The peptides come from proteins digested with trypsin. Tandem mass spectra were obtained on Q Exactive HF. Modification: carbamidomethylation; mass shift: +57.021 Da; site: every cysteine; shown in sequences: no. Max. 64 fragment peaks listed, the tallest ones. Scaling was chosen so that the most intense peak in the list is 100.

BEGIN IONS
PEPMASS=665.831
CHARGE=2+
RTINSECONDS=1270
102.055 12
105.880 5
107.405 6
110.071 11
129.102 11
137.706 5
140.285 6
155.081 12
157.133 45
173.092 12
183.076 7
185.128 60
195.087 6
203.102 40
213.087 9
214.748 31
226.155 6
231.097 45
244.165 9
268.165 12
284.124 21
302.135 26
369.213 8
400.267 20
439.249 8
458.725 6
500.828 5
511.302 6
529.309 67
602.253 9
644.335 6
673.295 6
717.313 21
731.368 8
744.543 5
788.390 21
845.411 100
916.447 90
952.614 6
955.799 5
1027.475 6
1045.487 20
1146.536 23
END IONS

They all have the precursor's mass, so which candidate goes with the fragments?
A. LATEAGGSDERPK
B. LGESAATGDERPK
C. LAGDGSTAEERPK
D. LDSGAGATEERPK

A, LATEAGGSDERPK. How many b and y ions match? 12 for A, 4 for B, 5 for C and 3 for D.

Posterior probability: 0.99
Explained peaks: 102.055 is imm E, 129.102 is y1-18, 155.081 is int(AT-18), 157.133 is a2, 173.092 is int(AT), 185.128 is b2, 203.102 is int(TE-28), 213.087 is int(TE-18), 226.155 is y2-18, 231.097 is int(TE), 244.165 is y2, 268.165 is b3-18, 284.124 is int(ATE-18), 302.135 is int(ATE), 400.267 is y3, 458.725 is y9(2+), 511.302 is y4-18, 529.309 is y4, 644.335 is y5, 731.368 is y6, 788.390 is y7, 845.411 is y8, 916.447 is y9, 1027.475 is y10-18, 1045.487 is y10, 1146.536 is y11